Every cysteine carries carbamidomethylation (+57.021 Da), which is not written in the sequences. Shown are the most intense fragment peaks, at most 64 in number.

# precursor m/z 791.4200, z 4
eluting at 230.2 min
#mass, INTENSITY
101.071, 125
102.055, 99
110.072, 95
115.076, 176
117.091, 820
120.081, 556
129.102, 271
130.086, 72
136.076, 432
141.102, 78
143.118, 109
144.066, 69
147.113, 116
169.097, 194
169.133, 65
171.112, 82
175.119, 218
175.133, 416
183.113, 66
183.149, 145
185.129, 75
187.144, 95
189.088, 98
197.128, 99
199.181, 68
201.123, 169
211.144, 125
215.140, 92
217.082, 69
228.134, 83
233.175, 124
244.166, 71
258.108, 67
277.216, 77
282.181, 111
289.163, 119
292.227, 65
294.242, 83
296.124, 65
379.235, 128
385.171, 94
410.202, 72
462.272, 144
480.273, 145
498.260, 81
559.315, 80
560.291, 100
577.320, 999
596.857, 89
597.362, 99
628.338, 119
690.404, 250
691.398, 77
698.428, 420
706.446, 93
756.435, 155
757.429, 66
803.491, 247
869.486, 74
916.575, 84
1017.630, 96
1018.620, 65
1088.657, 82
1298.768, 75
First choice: DTPALFNFTTQELSSNPPLATILIPPHAR selected as M+1 (tentative); DTPALFN[Deamidated]FTTQELSSNPPLATILIPPHAR (doubtful); DTPALFNFTTQELSSN[Deamidated]PPLATILIPPHAR (doubtful); DTPALFNFTTQ[Deamidated]ELSSNPPLATILIPPHAR (doubtful)
Source protein: Glycogen synthase kinase-3 beta (GSK3B, P49841)
Organism: Homo sapiens
Identified fragments, assuming the first: 101.071 is Imm-Q, 102.055 is Imm-E, 110.072 is Imm-H, 120.081 is Imm-F, 175.119 is y1, 189.088 is a2, 217.082 is b2, 282.181 is int(PAL), 289.163 is y5²⁺, 296.124 is b3-H2O, 379.235 is int(PPLA), 385.171 is b4, 480.273 is y4, 498.260 is b5, 560.291 is y5-NH3, 577.320 is y5, 690.404 is y6, 698.428 is y13²⁺, 803.491 is y7, 916.575 is y8, 1017.630 is y9, 1088.657 is y10

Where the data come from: The sample is from Homo sapiens. Recorded for this sample: material: peripheral blood mononuclear cells; treatment: untreated control; extract: nuclear proteins; method: Q Exactive LC-MS/MS. Digestion was done with trypsin. Peptides were fragmented with HCD.